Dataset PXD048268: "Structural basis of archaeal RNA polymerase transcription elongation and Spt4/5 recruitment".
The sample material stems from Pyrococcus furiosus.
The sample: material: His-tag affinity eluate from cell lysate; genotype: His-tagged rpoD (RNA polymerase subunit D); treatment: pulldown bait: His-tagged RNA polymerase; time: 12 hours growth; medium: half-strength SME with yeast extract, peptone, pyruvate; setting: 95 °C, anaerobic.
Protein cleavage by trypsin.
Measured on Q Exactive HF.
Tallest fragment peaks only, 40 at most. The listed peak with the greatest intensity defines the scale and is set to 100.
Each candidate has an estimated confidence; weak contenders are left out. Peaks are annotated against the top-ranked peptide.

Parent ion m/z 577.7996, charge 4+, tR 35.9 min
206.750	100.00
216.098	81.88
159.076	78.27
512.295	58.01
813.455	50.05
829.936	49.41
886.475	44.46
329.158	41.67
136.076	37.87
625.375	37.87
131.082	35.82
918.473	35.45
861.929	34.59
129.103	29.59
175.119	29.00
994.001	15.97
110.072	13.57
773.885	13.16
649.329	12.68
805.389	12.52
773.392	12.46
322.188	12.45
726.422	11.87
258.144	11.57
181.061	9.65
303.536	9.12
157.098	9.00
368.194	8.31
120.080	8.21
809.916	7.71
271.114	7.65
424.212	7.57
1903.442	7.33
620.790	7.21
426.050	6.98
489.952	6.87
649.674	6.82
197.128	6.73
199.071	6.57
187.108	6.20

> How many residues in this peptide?
It has 20 residues.

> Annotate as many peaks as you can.
175.119 -> y1 +R, 512.295 -> y4 +SHL, 625.375 -> y5 +L, 726.422 -> y6 +T, 813.455 -> y7 +S, 805.389 -> y13²⁺, 861.929 -> y14²⁺ +L, 918.473 -> y15²⁺ +L, 159.076 -> b2 +TG, 258.144 -> b3 +V, 773.392 -> y13-CH4SO²⁺, 829.936 -> y14-CH4SO²⁺, 886.475 -> y15-CH4SO²⁺, 131.082 -> a2, 129.103 -> int(GV-CO), 157.098 -> int(GV), 187.108 -> int(VS), 216.098 -> int(SQ), 110.072 -> H immonium, 136.076 -> Y immonium

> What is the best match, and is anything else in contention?
TGVSQLLDRTNYM[+15.9949]STLSHLR, 0.99

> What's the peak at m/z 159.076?
m/z 159.076 is identified as b2, representing the first 2 residues (TG), charge 1+.

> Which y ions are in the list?
y1, y4, y5, y6, y7, y13, y14 and y15.